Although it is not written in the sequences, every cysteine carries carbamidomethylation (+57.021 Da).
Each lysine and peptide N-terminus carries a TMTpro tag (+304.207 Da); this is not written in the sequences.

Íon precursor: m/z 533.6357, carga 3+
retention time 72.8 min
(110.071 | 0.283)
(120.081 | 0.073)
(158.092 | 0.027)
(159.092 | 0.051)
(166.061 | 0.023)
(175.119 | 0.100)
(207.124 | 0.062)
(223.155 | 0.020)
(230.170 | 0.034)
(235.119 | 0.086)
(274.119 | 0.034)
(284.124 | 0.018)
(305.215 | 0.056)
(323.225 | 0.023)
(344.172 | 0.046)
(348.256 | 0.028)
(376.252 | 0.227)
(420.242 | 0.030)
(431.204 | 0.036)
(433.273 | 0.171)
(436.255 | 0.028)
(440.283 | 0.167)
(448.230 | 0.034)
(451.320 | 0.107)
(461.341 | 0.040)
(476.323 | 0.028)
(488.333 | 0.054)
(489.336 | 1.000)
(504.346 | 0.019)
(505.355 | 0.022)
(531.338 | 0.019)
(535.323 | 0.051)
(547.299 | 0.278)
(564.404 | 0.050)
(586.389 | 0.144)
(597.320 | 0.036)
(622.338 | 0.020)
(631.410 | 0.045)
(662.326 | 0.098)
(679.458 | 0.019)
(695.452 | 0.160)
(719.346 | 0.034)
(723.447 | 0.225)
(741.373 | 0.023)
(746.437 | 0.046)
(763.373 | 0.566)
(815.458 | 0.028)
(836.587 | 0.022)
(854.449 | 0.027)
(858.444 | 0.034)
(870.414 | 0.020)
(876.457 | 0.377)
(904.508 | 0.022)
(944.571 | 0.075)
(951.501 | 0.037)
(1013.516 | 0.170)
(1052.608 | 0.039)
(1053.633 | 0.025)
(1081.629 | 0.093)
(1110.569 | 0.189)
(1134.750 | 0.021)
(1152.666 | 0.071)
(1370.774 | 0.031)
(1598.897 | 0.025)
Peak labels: y1+ (175.119) | y3+ (448.230) | y4+ (547.299) | y5+ (662.326) | y6+ (763.373) | y7+ (876.457) | y8+ (1013.516) | y9+ (1110.569) | b1+ (376.252) | b2+ (489.336) | b3+ (586.389) | b4+ (723.447) | b7+ (1052.608) | y1-NH3+ (158.092) | y2-NH3+ (344.172) | y3-NH3+ (431.204) | y7-H2O+ (858.444) | a1+ (348.256) | a2+ (461.341) | a4+ (695.452) | parent+ (1598.897) | int(PH-CO) (207.124) | int(PH) (235.119) | int(SW) (274.119) | H immonium (110.071) | W immonium (159.092) | whole tag (305.215)
Sequence: ALPHITDVSWR
Estimated confidence: 0.99
Modified residues: only the fixed ones | Elemental formula: C67[13C]7H116N18[15N]2O19 | Monoisotopic mass: 1597.8901 Da | Species: Rattus norvegicus | Precursor neutral mass: 1597.885 Da | Order not fixed by the main ion series: S9-W10

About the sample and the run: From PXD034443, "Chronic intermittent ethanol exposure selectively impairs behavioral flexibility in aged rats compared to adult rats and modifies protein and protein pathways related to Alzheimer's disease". The analysed material came from Rattus norvegicus. Sample conditions: material: hippocampus; time: young adult (8 weeks old at start); tmt mix: ethanol gavage and water gavage rats; fraction: 9. The sample was digested using trypsin. Instrument = Q Exactive HF.